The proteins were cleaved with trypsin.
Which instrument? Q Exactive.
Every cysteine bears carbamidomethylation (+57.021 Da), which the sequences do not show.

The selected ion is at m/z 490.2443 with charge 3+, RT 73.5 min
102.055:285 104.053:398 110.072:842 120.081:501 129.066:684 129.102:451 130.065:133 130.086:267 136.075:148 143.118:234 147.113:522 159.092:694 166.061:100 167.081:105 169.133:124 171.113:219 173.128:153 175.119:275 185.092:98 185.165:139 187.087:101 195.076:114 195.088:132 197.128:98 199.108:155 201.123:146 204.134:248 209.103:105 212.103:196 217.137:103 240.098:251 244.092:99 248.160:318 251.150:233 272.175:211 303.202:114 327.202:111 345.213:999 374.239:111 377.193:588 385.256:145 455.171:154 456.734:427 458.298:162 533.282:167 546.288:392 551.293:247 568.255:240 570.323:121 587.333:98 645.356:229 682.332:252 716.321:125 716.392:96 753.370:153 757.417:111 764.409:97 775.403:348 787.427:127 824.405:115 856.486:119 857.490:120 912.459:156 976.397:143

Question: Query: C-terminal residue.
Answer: K = lysine.

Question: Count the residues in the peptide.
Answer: It contains 12 residues.

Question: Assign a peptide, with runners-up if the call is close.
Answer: EQWLHGMEIPTK - probable, 90%

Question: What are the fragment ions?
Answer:
ion	m/z
a1	102.055
imm(M)	104.053
imm(H)	110.072
y1-H2O	129.102
y1-NH3	130.086
y1	147.113
imm(W)	159.092
b2-H2O	240.098
y2	248.160
y3-H2O	327.202
y3	345.213
internal HGME	455.171
y8++	456.734
y4	458.298
y7	775.403
y8	912.459

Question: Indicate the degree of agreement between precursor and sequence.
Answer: The m/z calculates to 490.2466, so the error is -4.7 ppm.